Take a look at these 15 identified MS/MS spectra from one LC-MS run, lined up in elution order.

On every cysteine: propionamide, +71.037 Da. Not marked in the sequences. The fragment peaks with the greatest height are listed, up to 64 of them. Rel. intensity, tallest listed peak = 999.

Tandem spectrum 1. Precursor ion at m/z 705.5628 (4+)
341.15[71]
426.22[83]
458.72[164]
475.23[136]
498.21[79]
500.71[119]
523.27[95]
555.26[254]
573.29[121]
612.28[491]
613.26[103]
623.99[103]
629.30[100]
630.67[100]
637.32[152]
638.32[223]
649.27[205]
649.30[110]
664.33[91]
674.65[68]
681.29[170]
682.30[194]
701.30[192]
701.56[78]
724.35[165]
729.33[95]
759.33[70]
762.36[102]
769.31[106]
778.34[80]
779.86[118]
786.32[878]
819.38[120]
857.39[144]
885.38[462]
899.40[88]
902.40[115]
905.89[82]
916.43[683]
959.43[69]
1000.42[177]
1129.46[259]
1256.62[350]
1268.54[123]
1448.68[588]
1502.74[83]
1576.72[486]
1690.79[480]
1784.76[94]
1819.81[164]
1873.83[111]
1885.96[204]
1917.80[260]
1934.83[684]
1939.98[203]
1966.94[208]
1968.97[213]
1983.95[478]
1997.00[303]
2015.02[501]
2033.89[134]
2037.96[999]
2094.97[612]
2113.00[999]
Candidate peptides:
  RPDGEGCVDENECQTKPGICENGR, probability 99%
Modified residues: only the fixed ones; Precursor error: +5.4 ppm
Peak labels: b4 at 426.22, y8(2+) at 458.72, y4 at 475.23, b9(2+) at 500.71, b5 at 555.26, y10(2+) at 573.29, b6 at 612.28, y11(2+) at 637.32, y5 at 649.27, prec-17(4+) at 701.30, prec-17(4+) isotope at 701.56, y12(2+) at 724.35, y6 at 762.36, y13-18(2+) at 779.86, b7 at 786.32, y7 at 819.38, a8 at 857.39, b8 at 885.38, y8-17 at 899.40, y8 at 916.43, b9 at 1000.42, b10 at 1129.46, y11-17 at 1256.62, y13 at 1576.72, y14 at 1690.79, y15 at 1819.81, y16-17 at 1917.80, y16 at 1934.83, y17 at 2033.89

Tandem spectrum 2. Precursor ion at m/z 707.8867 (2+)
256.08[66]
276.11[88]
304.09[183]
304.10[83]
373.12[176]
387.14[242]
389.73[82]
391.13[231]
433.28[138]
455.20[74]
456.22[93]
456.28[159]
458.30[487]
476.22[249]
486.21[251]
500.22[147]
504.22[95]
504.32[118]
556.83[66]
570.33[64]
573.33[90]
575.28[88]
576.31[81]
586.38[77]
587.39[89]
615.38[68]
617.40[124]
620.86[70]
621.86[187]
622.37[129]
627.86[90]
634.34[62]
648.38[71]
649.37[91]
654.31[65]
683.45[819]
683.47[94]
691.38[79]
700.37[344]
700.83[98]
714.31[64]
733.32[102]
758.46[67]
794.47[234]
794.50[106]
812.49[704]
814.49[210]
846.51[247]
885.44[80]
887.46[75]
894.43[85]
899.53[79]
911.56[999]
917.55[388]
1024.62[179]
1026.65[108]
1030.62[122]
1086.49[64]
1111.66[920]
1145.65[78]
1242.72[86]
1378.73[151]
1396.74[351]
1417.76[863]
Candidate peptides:
  CESIVEPKPTLK, probability 99%
Modified residues: only the fixed ones; Precursor error: +3.6 ppm
Peak labels: a2 at 276.11, b2 at 304.09, b3-18 at 373.12, b3 at 391.13, y8(2+) at 456.28, y4 at 458.30, a4 at 476.22, b4-18 at 486.21, b4 at 504.22, y9-17(2+) at 504.32, y5 at 586.38, y11(2+) at 620.86, y6 at 683.45, b6-18 at 714.31, y7-18 at 794.47, y7 at 812.49, y8 at 911.56, y9 at 1024.62, y10 at 1111.66

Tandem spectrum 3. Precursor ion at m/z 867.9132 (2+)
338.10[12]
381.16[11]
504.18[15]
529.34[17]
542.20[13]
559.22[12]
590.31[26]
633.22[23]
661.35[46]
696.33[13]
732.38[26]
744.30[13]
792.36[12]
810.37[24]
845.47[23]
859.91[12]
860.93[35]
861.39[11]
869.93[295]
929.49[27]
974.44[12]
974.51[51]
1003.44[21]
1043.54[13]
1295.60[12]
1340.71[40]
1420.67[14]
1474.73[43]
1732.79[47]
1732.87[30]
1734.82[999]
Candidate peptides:
  MEENEKELAACQLR, probability 90%
Modified residues: only the fixed ones; Precursor error: +2.4 ppm
Peak labels: b4 at 504.18, y4 at 590.31, b5 at 633.22, y5 at 661.35, y6 at 732.38, y7 at 845.47, y8 at 974.51, b8 at 1003.44, y12 at 1474.73, prec at 1734.82

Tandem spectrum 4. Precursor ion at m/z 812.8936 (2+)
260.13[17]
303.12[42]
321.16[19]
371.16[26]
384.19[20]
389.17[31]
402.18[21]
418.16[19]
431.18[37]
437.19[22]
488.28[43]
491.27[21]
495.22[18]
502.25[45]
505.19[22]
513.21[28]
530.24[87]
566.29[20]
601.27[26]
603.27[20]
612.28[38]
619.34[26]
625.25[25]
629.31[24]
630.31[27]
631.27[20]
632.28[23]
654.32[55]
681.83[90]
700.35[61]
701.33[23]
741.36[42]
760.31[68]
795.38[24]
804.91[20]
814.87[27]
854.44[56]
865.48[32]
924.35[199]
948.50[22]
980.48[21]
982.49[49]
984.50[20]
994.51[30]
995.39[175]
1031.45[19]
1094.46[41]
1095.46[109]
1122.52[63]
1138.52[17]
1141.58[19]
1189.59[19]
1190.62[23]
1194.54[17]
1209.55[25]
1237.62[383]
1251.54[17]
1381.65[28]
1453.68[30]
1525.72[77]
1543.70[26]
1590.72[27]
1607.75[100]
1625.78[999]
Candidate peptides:
  VYCGHEYTINNLK, probability 90%
Modified residues: only the fixed ones; Precursor error: +0.7 ppm
Peak labels: b3 at 437.19, y4 at 488.28, y9(2+) at 566.29, a5 at 603.27, b5 at 631.27, y11(2+) at 681.83, b6 at 760.31, y7 at 865.48, y8 at 994.51, b10 at 1251.54, y12 at 1525.72
Looks chimeric with: AGCQVVAPSDMM[+15.9949]DGR, charge 2, m/z 812.35; its peaks: b5 at 530.24, b6 at 629.31, b7 at 700.35, y8 at 924.35, y9 at 995.39, y10 at 1094.46

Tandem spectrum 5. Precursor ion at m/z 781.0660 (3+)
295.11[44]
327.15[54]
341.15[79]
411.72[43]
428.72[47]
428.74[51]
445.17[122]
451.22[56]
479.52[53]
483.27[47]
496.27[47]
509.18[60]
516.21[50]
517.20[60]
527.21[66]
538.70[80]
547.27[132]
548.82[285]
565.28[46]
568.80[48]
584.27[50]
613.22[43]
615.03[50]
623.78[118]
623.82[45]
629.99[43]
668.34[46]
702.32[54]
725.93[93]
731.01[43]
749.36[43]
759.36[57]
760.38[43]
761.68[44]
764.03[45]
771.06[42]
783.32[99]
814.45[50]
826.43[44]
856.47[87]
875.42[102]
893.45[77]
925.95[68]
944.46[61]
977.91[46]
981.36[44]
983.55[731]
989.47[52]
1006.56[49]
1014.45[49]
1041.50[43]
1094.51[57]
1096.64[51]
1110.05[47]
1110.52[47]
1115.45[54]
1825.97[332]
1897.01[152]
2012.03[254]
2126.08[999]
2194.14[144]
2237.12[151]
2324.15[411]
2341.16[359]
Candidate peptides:
  NTNDANSCQIIIPQNQVNRK, probability 90%
Modified residues: only the fixed ones; Precursor error: +6.7 ppm
Peak labels: b4 at 445.17, b5 at 516.21, y9(2+) at 548.82, b6-17 at 613.22, y12(2+) at 725.93, y14(2+) at 856.47, y8 at 983.55, y9 at 1096.64, b10-17 at 1115.45, y15 at 1825.97, y16 at 1897.01, y17 at 2012.03, y18 at 2126.08, prec at 2341.16

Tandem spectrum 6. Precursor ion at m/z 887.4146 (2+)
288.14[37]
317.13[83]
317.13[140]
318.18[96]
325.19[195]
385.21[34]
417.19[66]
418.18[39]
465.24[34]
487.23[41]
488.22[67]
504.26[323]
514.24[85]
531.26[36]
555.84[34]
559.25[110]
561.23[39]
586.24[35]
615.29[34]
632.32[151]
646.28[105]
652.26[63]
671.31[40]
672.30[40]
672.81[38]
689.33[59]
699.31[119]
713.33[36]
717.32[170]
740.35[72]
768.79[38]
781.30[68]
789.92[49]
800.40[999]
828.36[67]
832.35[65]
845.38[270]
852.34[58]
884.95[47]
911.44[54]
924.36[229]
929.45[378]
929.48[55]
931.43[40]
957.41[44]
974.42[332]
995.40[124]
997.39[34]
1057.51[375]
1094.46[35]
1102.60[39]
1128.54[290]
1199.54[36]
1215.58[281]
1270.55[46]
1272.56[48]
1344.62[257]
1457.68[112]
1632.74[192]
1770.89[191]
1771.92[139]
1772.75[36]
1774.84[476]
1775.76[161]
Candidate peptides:
  AACLESAQEPAGAWGNK, probability 99%
Modified residues: only the fixed ones; Precursor error: -0.3 ppm
Peak labels: int CL at 288.14, b3 at 317.13, y3 at 318.18, y4-17 at 487.23, int ACLE at 488.22, y4 at 504.26, b5 at 559.25, y6-17 at 615.29, y6 at 632.32, b6 at 646.28, y13(2+) at 672.81, a7 at 689.33, b7-18 at 699.31, b7 at 717.32, y8 at 800.40, b8-17 at 828.36, b8 at 845.38, y9-18 at 911.44, y9 at 929.45, b9-17 at 957.41, b9 at 974.42, y10 at 1057.51, y11 at 1128.54, b12 at 1199.54, y12 at 1215.58, b13 at 1270.55, y13 at 1344.62, y14 at 1457.68

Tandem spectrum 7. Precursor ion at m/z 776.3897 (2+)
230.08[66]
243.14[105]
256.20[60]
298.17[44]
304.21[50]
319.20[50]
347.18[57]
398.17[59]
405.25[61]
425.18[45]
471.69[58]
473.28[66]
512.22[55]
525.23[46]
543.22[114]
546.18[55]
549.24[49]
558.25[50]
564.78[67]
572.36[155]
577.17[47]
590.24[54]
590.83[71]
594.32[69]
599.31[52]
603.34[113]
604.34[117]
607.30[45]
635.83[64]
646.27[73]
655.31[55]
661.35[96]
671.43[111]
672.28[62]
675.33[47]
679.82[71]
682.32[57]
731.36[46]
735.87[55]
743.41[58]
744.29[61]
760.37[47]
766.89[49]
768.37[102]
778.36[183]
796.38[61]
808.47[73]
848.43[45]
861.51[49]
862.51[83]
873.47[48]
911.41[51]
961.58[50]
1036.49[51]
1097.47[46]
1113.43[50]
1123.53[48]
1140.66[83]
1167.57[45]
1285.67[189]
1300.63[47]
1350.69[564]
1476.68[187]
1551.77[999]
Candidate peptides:
  SNPGSWDHVVGQIR, probability 90%
Modified residues: none; Precursor error: +3.8 ppm
Peak labels: b5-18 at 425.18, y4 at 473.28, y5 at 572.36, y6 at 671.43, b7 at 744.29, y7 at 808.47, y12 at 1350.69, prec at 1551.77

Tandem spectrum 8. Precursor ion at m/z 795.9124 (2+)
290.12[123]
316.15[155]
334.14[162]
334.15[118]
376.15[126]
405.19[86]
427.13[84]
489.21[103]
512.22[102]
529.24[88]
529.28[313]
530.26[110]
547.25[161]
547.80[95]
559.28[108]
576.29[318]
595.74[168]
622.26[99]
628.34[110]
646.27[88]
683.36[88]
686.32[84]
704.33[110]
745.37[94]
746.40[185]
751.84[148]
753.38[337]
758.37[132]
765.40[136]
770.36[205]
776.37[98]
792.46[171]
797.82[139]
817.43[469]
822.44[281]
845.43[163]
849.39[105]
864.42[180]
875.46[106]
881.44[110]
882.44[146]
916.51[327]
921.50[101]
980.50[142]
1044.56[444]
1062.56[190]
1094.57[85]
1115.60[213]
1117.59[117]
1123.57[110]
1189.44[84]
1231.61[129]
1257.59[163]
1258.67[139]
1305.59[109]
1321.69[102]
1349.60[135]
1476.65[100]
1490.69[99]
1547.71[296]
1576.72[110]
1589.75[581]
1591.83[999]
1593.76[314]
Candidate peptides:
  SVM[+15.9949]AAAQVAGLNCLR, probability 99%
Modified residues: oxidation on M3; Precursor error: +5.3 ppm
Peak labels: int M[+15.9949]AA at 290.12, b3 at 334.14, b4 at 405.19, b6-18 at 529.24, b6 at 547.25, y4 at 576.29, y6 at 746.40, y7 at 817.43, b9 at 845.43, y8 at 916.51, y9 at 1044.56, y10 at 1115.60

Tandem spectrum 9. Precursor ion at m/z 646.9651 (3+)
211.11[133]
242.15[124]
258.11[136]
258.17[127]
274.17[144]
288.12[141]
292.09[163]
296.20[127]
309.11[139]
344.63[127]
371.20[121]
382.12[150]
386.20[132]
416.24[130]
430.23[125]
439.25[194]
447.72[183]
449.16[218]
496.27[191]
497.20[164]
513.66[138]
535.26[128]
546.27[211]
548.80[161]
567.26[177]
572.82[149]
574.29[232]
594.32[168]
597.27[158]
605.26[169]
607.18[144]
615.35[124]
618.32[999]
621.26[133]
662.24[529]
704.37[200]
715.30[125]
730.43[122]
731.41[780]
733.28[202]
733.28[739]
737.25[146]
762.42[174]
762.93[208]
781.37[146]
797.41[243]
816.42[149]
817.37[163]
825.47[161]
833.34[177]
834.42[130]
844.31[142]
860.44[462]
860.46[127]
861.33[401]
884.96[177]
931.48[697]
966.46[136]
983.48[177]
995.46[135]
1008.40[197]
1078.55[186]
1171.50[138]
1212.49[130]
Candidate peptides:
  CCQANAQFAEISENLR, probability 90%
Modified residues: only the fixed ones; Precursor error: +0.6 ppm
Peak labels: a3 at 449.16, y5 at 618.32, b5 at 662.24, y6 at 731.41, b6 at 733.28, a7 at 833.34, b7-17 at 844.31, y7 at 860.44, b7 at 861.33, y8 at 931.48, b8 at 1008.40, y9 at 1078.55

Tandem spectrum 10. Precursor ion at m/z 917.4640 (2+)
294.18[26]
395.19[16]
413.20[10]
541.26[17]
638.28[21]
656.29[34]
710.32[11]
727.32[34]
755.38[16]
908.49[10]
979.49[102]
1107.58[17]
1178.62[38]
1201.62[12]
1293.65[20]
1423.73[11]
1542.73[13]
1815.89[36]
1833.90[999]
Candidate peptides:
  [-17.0265]-QLTSQDAKPTCLAEFK, probability 90%
Modified residues: cyclisation to pyroglutamate on the N-terminus; Precursor error: +8.5 ppm
Peak labels: y2 at 294.18, b4-18 at 395.19, b4 at 413.20, b5 at 541.26, b6-18 at 638.28, b6 at 656.29, b7 at 727.32, y8 at 979.49, y9 at 1107.58, y10 at 1178.62, y11 at 1293.65, prec at 1833.90

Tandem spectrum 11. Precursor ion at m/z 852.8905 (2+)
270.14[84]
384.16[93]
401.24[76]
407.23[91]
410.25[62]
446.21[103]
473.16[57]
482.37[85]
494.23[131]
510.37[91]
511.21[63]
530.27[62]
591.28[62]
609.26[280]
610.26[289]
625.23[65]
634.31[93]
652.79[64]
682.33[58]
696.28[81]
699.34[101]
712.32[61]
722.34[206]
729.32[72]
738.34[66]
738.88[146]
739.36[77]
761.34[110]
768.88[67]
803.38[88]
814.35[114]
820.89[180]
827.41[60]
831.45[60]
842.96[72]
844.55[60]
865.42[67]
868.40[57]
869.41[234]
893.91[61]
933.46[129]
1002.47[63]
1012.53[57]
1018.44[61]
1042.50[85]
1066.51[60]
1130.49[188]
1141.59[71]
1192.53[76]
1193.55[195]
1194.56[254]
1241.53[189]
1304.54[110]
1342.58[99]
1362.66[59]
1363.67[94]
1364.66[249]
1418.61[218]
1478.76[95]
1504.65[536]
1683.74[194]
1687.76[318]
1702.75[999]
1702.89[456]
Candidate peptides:
  SLSLCNM[+15.9949]FLDEM[+15.9949]AK, probability 99%
Modified residues: oxidation on M7 and oxidation on M12; Precursor error: +5.6 ppm
Peak labels: b3-18 at 270.14, b4 at 401.24, y4 at 494.23, y5 at 609.26, y6 at 722.34, prec-64(2+) at 820.89, y7 at 869.41, y9 at 1130.49, b10-18 at 1193.55, b10-18 isotope at 1194.56, y10 at 1304.54, y12 at 1504.65

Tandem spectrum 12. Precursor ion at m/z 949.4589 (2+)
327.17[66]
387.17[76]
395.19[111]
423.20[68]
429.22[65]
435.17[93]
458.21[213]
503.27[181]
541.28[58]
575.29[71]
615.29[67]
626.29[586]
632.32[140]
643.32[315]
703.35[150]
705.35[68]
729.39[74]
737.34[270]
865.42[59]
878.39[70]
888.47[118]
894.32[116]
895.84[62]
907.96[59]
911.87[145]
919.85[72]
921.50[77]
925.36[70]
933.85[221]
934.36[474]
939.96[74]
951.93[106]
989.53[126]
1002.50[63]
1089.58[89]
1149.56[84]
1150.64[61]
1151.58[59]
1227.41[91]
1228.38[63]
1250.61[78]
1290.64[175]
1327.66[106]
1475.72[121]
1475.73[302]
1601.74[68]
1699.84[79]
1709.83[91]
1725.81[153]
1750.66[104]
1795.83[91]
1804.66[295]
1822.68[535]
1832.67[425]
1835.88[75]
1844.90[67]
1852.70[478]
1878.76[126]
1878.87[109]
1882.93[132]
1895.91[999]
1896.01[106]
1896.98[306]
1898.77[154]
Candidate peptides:
  TTGYPQTEGLLGDCMLK, probability 90%
Modified residues: only the fixed ones; Precursor error: +3.7 ppm
Peak labels: y10(2+) at 575.29, y6 at 737.34, b8 at 878.39, y10 at 1149.56, y11 at 1250.61, y13 at 1475.72

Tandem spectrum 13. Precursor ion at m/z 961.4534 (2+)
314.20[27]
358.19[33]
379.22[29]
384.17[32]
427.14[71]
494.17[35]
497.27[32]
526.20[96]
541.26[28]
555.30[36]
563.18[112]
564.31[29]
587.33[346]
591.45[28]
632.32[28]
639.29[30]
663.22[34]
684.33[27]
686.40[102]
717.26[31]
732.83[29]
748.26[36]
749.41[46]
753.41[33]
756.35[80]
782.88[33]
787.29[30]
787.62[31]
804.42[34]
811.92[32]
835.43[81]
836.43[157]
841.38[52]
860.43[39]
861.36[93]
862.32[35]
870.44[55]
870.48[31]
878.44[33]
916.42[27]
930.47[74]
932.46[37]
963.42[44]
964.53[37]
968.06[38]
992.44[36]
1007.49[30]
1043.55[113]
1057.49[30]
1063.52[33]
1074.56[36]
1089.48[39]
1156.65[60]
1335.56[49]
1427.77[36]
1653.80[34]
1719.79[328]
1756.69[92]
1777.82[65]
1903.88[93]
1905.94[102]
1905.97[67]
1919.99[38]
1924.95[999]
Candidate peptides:
  GSM[+15.9949]SDSANILDEVPFPAR, probability 90%
Modified residues: oxidation on M3; Precursor error: +1.8 ppm
Peak labels: b6-18 at 563.18, y5 at 587.33, y6 at 686.40, b8-18 at 748.26, b9-17 at 862.32, y8 at 930.47, b10 at 992.44, y9 at 1043.55, y10 at 1156.65, b13 at 1335.56, y16 at 1777.82

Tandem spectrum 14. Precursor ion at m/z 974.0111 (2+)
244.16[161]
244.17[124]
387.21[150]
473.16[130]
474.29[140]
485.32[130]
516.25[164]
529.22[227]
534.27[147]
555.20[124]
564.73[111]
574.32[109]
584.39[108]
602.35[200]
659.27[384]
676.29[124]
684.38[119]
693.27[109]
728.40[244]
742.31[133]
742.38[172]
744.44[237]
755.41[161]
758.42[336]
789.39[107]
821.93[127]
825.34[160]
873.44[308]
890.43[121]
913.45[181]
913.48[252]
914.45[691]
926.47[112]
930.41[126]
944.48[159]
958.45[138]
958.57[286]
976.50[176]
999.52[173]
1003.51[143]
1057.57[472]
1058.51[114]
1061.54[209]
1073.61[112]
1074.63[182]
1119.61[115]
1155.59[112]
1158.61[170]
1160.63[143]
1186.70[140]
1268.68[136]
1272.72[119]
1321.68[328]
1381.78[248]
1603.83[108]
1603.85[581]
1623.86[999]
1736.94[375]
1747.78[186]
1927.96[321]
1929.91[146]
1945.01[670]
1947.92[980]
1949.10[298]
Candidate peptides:
  FLDGNELTLADCNLLPK, probability 99%
Modified residues: only the fixed ones; Precursor error: +13.2 ppm
Peak labels: y2 at 244.17, y5 at 584.39, b6-17 at 659.27, b6 at 676.29, y6 at 758.42, b7 at 789.39, y7 at 873.44, b8 at 890.43, y8-18 at 926.47, y8 at 944.48, b9 at 1003.51, y9 at 1057.57, y10 at 1158.61

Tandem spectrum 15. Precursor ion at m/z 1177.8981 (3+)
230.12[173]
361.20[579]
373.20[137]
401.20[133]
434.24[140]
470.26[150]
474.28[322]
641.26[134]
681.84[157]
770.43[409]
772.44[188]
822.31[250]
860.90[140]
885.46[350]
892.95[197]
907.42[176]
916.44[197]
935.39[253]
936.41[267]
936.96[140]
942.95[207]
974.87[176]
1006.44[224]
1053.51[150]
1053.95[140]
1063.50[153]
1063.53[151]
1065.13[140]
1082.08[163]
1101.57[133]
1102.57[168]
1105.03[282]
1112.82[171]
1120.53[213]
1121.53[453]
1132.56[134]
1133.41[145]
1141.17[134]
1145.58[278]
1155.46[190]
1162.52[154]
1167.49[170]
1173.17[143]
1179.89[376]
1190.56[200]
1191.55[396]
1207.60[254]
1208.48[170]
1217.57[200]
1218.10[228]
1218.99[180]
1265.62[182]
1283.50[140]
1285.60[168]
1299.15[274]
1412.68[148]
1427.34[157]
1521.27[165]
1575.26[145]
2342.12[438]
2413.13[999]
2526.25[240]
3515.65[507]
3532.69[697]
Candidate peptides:
  FDTEEEAIAIANAADVGLAGYFYSQDPAQIWR, probability 90%
Modified residues: none; Precursor error: +2.7 ppm
Peak labels: y2 at 361.20, y3 at 474.28, y6 at 770.43, b7 at 822.31, y7 at 885.46, b8 at 935.39, b9 at 1006.44, b11 at 1190.56, y24(2+) at 1299.15, y21 at 2342.12, y22 at 2413.13, y23 at 2526.25

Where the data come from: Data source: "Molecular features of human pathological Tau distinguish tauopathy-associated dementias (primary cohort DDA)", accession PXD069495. Sample organism: Homo sapiens. Experimental condition: material: cerebral cortex; clinical group: Alzheimer disease; extract: sarkosyl-insoluble fraction. Digested with trypsin. Which instrument? timsTOF Pro.